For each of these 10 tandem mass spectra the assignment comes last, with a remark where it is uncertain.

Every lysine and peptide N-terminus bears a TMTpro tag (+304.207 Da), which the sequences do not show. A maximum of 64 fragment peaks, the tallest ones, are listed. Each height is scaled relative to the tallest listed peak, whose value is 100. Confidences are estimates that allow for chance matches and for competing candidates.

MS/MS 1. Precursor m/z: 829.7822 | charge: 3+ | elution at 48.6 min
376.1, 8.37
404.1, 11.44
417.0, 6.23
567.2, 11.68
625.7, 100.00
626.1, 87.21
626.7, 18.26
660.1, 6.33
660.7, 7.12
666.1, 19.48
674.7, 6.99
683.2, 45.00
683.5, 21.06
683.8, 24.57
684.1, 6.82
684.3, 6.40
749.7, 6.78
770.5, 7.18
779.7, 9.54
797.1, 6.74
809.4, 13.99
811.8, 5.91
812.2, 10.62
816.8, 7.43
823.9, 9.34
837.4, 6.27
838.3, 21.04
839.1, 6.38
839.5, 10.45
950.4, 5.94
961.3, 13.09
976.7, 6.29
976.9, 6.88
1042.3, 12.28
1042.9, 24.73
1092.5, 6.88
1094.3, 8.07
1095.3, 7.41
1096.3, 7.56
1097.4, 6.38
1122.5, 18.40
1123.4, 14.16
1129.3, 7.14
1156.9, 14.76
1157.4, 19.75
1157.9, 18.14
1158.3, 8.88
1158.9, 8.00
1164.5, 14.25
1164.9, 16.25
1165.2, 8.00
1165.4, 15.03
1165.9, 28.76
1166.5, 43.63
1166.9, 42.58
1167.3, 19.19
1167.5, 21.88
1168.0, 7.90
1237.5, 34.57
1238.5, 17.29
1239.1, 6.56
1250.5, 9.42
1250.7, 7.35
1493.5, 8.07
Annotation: a1 = 376.1, b1 = 404.1, y3 = 417.0, b2 = 567.2, y8 2+ = 625.7, b3 = 666.1, y9 2+ = 683.2, a5 = 809.4, y12-H2O 2+ = 816.8, prec-H2O 3+ = 823.9, b5 = 837.4, b6 = 950.4, y15 2+ = 961.3, y16 2+ = 1042.9, b15 2+ = 1092.5, b8 = 1122.5, b8 isotope = 1123.4, b16 2+ = 1157.4, b9 = 1237.5, b9 isotope = 1238.5, y8 = 1250.5
Sequences that fit:
1. VYVGNLGN[Deamidated]N[Deamidated]GNKTELER (confidence 90%)
2. VYVGN[Deamidated]LGNN[Deamidated]GNKTELER (confidence 5%)
Taxon: Homo sapiens

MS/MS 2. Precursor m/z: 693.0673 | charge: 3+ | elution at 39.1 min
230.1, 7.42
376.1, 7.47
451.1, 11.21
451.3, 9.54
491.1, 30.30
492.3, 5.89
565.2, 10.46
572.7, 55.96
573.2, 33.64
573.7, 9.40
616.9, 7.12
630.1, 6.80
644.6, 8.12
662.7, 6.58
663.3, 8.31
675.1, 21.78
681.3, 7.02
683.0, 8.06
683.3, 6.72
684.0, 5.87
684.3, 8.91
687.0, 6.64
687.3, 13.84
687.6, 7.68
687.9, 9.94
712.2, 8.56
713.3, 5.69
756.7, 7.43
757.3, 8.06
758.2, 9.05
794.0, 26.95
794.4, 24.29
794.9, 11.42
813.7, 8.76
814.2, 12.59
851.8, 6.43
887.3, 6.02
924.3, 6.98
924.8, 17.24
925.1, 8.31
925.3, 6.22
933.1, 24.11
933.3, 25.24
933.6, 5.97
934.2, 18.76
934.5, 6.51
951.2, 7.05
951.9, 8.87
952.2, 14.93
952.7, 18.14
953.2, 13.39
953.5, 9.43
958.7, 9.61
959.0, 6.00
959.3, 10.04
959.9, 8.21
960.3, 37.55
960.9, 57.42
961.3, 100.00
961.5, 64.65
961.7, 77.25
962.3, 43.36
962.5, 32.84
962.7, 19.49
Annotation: b1 = 376.1, y1 = 451.1, b2 = 491.1, y2 = 565.2, y4 2+ = 572.7, y5 2+ = 630.1, b7 2+ = 683.3, prec-H2O 3+ = 687.3, y3 = 712.2, b8 2+ = 757.3, y7 2+ = 758.2, y8 2+ = 794.0, b9 2+ = 814.2, b6 = 933.3
Sequences that fit:
1. ADAQQN[Deamidated]KFNK (confidence 85%)
2. ADAQQ[Deamidated]NKFNK (confidence 10%)
3. ADAQ[Deamidated]QNKFNK (confidence 5%)
Taxon: Staphylococcus aureus

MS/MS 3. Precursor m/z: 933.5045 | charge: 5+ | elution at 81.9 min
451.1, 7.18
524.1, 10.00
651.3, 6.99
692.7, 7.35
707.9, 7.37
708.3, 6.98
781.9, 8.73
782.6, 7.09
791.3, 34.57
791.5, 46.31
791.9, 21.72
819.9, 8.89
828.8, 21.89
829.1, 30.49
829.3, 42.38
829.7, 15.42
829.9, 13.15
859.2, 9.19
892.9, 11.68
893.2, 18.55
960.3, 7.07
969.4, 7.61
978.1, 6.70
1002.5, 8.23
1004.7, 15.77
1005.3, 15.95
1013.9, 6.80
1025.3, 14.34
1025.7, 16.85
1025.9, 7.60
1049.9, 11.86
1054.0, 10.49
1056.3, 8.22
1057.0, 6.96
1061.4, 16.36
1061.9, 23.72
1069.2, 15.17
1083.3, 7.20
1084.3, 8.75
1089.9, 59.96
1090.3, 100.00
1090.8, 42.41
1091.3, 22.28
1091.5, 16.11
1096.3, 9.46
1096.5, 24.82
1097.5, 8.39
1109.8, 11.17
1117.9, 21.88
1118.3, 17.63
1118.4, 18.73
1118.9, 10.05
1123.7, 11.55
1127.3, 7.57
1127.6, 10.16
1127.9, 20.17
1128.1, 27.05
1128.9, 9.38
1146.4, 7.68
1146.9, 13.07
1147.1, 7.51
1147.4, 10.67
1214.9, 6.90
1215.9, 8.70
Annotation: b6 2+ = 692.7, b15 3+ = 829.3, b9 2+ = 859.2, b11 2+ = 1005.3, y24 3+ = 1056.3, b12 2+ = 1061.9, y16 2+ = 1090.3, b4-H2O = 1109.8, b13 2+ = 1118.4, b4 = 1127.9, y17 2+ = 1146.9
Sequences that fit:
1. FNKEQQN[Deamidated]AFYEILHLPNLTEEQRN[Deamidated]GFIQSLK (confidence 15%)
2. FN[Deamidated]KEQQNAFYEILHLPNLTEEQRN[Deamidated]GFIQSLK (confidence 15%)
3. FNKEQQ[Deamidated]NAFYEILHLPNLTEEQRN[Deamidated]GFIQSLK (confidence 10%)
4. FNKEQ[Deamidated]QNAFYEILHLPNLTEEQRN[Deamidated]GFIQSLK (confidence 10%)

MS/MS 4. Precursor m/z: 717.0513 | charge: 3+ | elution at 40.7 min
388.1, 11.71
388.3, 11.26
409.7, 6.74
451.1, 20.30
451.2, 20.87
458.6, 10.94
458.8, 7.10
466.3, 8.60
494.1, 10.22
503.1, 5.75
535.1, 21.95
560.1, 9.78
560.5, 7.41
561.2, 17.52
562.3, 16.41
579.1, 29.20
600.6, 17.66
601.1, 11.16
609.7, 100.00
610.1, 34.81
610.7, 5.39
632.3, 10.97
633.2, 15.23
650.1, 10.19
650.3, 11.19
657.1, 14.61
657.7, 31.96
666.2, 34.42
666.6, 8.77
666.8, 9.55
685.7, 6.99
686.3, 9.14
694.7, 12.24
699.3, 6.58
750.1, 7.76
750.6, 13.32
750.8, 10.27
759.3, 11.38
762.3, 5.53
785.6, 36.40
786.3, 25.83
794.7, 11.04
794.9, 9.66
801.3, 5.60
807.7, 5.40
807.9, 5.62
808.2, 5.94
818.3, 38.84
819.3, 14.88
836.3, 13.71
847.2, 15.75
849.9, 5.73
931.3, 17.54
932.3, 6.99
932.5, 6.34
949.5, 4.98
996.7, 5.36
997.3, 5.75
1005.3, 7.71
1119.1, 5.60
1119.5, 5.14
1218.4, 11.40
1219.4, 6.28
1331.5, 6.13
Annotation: y5 2+ = 409.7, y1 = 451.2, y6 2+ = 466.3, b7-H2O 2+ = 494.1, b7 2+ = 503.1, b2 = 535.1, b8 2+ = 560.1, y2-H2O = 561.2, y2 = 579.1, b9-H2O 2+ = 600.6, b9 2+ = 609.7, b3 or y3-H2O = 632.3, y3-NH3 = 633.2, y3 = 650.3, b10-H2O 2+ = 657.1, b10 2+ = 666.2, b11-H2O 2+ = 685.7, b11 2+ = 694.7, y12 2+ = 759.3, b13 2+ = 785.6, y5-NH3 = 801.3, y13 2+ = 807.9, y5 = 818.3, y5 isotope = 819.3, b5 = 847.2, b14 2+ = 849.9, y6 = 931.3, y6 isotope = 932.3, b7 = 1005.3, b8 = 1119.5, b9 = 1218.4, b9 isotope = 1219.4, b10 = 1331.5
Sequences that fit:
1. DDPSQSANVLGE[Dehydrated]AQK (confidence 85%)
Taxon: Staphylococcus aureus

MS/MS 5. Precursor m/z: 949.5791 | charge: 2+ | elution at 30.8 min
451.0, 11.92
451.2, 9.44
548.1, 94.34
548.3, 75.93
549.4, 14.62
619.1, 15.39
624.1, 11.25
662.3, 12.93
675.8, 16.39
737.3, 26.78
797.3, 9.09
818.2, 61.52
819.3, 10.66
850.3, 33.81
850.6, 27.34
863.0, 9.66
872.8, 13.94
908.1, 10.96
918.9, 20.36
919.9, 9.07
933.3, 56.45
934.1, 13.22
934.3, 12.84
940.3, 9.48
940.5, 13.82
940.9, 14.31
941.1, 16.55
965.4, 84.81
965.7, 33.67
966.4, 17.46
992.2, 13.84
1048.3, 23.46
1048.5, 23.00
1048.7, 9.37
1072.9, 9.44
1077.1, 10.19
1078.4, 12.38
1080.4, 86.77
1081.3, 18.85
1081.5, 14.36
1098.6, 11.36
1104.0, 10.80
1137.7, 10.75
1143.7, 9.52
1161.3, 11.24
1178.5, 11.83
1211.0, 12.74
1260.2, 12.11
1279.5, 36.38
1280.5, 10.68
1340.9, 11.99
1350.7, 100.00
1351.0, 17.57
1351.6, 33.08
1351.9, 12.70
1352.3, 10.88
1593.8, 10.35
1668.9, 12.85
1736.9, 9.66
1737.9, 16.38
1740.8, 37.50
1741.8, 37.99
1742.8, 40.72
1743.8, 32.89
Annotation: y1 = 451.0, y2 = 548.1, y3 = 619.1, b7 2+ = 675.8, b1 = 737.3, y5 = 818.2, y5 isotope = 819.3, b2 = 850.3, y6 = 933.3, y6 isotope = 934.1, prec-H2O 2+ = 940.5, b3 = 965.4, y7 = 1048.3, b4 = 1080.4, b4 isotope = 1081.3, y8 = 1161.3, b6 = 1279.5, b6 isotope = 1280.5, b7 = 1350.7
Sequences that fit:
1. KLN[Deamidated]DAQAPK (confidence 99%)
Taxon: Staphylococcus aureus

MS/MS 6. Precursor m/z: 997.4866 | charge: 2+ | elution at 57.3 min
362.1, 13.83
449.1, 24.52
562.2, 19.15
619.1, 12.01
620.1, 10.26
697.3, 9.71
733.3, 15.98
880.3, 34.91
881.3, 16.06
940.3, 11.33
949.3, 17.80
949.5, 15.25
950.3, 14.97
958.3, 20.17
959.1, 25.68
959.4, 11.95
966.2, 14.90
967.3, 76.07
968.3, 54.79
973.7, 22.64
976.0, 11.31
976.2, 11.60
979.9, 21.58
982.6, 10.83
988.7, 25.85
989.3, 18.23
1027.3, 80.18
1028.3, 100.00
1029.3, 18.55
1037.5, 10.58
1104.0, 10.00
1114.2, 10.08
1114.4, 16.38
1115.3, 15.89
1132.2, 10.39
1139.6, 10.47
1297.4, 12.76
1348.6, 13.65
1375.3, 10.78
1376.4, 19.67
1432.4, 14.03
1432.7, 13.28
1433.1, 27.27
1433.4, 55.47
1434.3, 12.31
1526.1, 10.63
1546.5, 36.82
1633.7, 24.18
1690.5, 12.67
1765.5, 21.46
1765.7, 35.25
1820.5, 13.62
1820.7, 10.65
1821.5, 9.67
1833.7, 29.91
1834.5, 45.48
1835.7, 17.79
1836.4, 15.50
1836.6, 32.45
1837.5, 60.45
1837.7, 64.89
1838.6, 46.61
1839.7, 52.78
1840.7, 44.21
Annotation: b1 = 362.1, b2 = 449.1, b3 = 562.2, y7 = 697.3, b6 = 733.3, b7 = 880.3, b7 isotope = 881.3, y10-H2O = 940.3, b8-H2O = 949.3, y10 = 958.3, b8 = 967.3, b8 isotope = 968.3, y11 = 1027.3, y12 = 1114.4, b12 = 1297.4, y16 = 1432.4
Sequences that fit:
1. GSLGGGFSS[Dehydrated]GGFSGGSFSR (confidence 75%)

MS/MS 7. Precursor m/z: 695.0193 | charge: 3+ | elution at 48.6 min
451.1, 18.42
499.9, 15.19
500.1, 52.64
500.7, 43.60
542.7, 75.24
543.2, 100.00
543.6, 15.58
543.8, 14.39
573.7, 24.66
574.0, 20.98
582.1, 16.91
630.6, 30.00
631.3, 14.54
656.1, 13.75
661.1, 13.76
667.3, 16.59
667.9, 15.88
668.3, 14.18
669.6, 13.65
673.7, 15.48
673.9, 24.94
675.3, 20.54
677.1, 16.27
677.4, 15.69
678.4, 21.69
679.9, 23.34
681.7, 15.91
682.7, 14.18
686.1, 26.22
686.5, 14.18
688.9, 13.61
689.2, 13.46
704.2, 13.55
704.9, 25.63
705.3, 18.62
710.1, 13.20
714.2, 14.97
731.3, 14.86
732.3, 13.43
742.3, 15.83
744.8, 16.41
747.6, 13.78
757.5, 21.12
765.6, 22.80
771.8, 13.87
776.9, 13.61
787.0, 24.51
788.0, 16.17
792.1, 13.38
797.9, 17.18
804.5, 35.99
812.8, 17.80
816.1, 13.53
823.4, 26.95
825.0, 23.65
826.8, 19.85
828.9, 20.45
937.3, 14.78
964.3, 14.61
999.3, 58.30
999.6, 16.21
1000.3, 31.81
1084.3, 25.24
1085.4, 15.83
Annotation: y8 2+ = 500.1, b6 2+ = 542.7, y9 2+ = 573.7, y10 2+ = 630.6, y5 = 675.3, prec-H2O 3+ = 689.2, b9 2+ = 704.9, b4 = 823.4, b5 = 937.3, y8 = 999.3, b6 = 1084.3, b6 isotope = 1085.4
Sequences that fit:
1. YEILNM[Oxidation]PNLNEEQR (confidence 35%)

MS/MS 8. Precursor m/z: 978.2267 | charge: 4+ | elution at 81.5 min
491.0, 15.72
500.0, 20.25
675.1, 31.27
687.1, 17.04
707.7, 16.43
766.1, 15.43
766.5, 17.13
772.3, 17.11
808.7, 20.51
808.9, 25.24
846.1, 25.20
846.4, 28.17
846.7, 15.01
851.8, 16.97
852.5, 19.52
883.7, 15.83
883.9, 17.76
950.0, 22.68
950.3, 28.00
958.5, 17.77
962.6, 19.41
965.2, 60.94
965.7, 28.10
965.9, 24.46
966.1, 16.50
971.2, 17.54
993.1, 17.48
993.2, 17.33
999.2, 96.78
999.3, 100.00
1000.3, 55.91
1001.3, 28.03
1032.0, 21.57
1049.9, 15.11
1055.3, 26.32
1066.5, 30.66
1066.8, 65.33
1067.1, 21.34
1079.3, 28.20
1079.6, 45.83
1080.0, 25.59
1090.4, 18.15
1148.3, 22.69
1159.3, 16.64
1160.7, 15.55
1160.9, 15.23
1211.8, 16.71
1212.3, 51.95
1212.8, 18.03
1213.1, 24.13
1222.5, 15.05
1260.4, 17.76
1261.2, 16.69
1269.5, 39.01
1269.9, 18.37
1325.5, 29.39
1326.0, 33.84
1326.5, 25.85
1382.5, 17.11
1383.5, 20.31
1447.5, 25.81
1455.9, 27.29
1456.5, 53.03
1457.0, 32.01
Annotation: b2 = 491.0, y5 = 675.1, b7 2+ = 707.7, b8 2+ = 772.3, b6-NH3 = 965.2, b12 2+ = 993.1, y8 = 999.3, y8 isotope = 1000.3, b13 2+ = 1066.8, b14 2+ = 1148.3, b15 2+ = 1212.3, y10 = 1260.4, y10 isotope = 1261.2, b16 2+ = 1269.5, b17 2+ = 1326.0, b18 2+ = 1382.5, b19 2+ = 1456.5
Sequences that fit:
1. ADNN[Deamidated]FN[Deamidated]KEQQNAFYEILNM[Oxidation]PNLNEEQR (confidence 15%)
2. ADN[Deamidated]N[Deamidated]FNKEQQNAFYEILNM[Oxidation]PNLNEEQR (confidence 15%)
3. ADN[Deamidated]NFN[Deamidated]KEQQNAFYEILNM[Oxidation]PNLNEEQR (confidence 15%)
4. ADNNFN[Deamidated]KEQQN[Deamidated]AFYEILNM[Oxidation]PNLNEEQR (confidence 10%)

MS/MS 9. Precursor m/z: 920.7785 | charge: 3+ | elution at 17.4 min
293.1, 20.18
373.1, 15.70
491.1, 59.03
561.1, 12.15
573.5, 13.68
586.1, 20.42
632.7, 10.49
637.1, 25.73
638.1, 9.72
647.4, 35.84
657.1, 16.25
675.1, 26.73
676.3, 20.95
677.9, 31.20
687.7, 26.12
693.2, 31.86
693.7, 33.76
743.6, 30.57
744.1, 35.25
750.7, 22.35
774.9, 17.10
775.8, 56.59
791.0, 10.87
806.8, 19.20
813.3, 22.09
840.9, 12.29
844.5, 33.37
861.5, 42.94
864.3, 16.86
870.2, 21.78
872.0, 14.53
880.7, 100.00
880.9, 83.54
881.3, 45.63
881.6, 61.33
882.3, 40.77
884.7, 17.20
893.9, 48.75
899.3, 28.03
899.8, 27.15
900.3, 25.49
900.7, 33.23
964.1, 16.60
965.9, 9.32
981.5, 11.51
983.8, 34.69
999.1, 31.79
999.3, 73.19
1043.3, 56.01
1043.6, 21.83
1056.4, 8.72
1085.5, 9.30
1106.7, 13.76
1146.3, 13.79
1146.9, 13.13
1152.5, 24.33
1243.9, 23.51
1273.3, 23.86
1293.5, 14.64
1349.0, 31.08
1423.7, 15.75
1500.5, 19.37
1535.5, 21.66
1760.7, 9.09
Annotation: y4 = 561.1, y9 2+ = 573.5, b8 2+ = 637.1, y5-H2O = 657.1, y5 = 675.1, b3 = 676.3, y11 2+ = 687.7, y12 2+ = 744.1, b10 2+ = 750.7, b12-H2O 2+ = 872.0, b12 2+ = 880.7, b6 = 981.5, y8 = 999.3, b15 2+ = 1043.3, y18 2+ = 1106.7, y9 = 1146.3, b8 = 1273.3, b19 2+ = 1293.5, b12 = 1760.7
Sequences that fit:
1. DQQSAFYEILNM[Oxidation]PNLNEEQR isolated at M+1 (confidence 60%)
2. DQQSAFYEILN[Deamidated]M[Oxidation]PNLNEEQR (confidence 25%)
Taxon: Staphylococcus aureus

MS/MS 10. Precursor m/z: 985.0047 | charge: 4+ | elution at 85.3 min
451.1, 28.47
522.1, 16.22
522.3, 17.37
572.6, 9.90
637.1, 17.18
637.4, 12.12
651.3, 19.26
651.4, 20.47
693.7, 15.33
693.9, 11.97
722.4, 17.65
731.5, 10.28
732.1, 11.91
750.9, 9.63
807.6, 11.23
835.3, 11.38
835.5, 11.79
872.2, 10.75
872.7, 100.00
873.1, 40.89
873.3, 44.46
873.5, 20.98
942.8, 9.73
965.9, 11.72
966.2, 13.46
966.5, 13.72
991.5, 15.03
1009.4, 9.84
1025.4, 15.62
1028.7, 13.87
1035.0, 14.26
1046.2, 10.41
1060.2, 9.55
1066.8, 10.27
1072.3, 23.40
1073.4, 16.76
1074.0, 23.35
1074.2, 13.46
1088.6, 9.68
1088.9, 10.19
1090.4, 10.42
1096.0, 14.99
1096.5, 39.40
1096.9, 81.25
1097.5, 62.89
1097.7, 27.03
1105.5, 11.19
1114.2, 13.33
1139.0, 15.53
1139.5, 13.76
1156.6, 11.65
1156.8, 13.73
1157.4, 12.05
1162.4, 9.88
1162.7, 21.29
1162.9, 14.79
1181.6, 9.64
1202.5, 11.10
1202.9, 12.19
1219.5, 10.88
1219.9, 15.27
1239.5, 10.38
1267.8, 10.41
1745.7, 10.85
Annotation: y1 = 451.1, y3 = 651.4, b12 2+ = 872.7, y14 2+ = 991.5, b15 2+ = 1035.0, y16 2+ = 1096.9, y7 = 1097.5, b17 2+ = 1156.6, y17 2+ = 1162.7, y18 2+ = 1219.9
Sequences that fit:
1. DQQSAFYEILNMPNLNEEQRN[Deamidated]GFIQ[Deamidated]SLK (confidence 50%)
2. DQQSAFYEILNMPNLNEEQ[Deamidated]RN[Deamidated]GFIQSLK (confidence 15%)
3. DQQSAFYEILNMPNLN[Deamidated]EEQRN[Deamidated]GFIQSLK (confidence 10%)

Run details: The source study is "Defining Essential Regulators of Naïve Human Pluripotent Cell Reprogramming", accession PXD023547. Origin (species): Homo sapiens. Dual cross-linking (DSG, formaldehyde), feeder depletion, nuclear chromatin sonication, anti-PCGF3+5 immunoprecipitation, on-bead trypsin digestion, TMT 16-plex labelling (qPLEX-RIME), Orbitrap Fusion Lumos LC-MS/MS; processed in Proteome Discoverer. Conditions of this sample: material: pluripotent stem cell chromatin; extract: anti-PCGF3+5 chromatin immunoprecipitation (RIME). Proteins were cut into peptides with trypsin. Note that the data were acquired on Orbitrap Fusion Lumos with CID fragmentation. Fragments were measured at unit resolution, so match them within 0.5 m/z.